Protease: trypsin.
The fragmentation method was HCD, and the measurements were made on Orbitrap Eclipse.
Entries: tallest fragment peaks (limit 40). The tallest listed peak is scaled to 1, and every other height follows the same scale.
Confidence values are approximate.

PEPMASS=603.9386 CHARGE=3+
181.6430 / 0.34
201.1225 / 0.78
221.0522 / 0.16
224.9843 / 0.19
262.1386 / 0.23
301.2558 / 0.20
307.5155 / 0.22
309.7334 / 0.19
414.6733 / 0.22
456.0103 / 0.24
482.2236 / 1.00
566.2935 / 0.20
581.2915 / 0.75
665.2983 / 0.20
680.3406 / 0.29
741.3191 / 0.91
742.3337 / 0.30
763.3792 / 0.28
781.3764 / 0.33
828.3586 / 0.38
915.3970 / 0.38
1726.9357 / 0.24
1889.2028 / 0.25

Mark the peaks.
482.22 [y4] | 741.32 [y6] | 201.12 [a2] | 581.29 [y5] | 915.40 [y8] | 828.36 [y7] | 781.38 [b7] | 680.34 [b6] | 763.38 [b7-H2O] | 262.14 [y2] | 414.67 [y7 2+] | 566.29 [b5]

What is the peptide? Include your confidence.
#1 DLSHINTNSSC[+57.0215]VGYDK - 0.99

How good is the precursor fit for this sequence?
Compared with the calculated m/z (603.9406), the error amounts to -3.3 ppm.